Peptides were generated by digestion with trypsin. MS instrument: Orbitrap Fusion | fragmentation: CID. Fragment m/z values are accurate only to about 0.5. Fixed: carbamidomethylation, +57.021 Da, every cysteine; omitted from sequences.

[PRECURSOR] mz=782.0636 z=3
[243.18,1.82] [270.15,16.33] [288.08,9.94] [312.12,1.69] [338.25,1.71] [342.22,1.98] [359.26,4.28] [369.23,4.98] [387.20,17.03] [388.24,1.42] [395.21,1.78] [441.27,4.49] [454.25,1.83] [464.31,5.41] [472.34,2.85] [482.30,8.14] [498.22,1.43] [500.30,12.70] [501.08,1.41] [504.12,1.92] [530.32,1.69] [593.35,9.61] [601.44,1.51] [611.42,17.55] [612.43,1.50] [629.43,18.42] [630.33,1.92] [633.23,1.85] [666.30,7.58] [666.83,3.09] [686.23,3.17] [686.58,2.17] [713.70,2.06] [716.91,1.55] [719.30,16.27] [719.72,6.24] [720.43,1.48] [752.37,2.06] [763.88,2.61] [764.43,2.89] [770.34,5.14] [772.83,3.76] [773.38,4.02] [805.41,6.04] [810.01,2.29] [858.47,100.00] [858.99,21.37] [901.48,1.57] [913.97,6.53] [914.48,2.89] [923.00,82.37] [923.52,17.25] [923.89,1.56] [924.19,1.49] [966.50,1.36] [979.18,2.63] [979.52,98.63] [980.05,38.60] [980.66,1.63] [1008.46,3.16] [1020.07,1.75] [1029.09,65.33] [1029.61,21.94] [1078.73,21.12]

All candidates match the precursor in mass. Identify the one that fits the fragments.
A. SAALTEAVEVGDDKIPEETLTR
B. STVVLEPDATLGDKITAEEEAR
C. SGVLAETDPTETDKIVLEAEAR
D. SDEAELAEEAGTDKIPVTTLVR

STVVLEPDATLGDKITAEEEAR, option B.

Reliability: 99%
Matched peaks: [(270.15, "b3-H2O"), (288.08, "b3"), (359.26, "a4"), (369.23, "b4-H2O"), (387.20, "b4"), (388.24, "b4 13C"), (482.30, "b5-H2O"), (500.30, "b5"), (611.42, "b6-H2O"), (612.43, "b6-H2O 13C"), (629.43, "b6"), (630.33, "b6 13C"), (666.30, "y12++"), (752.37, "y14++"), (770.34, "b15++"), (805.41, "y7"), (810.01, "y15++"), (858.47, "y16++"), (913.97, "y17-H2O++"), (923.00, "y17++"), (979.52, "y18++"), (1029.09, "y19++"), (1078.73, "y20++")]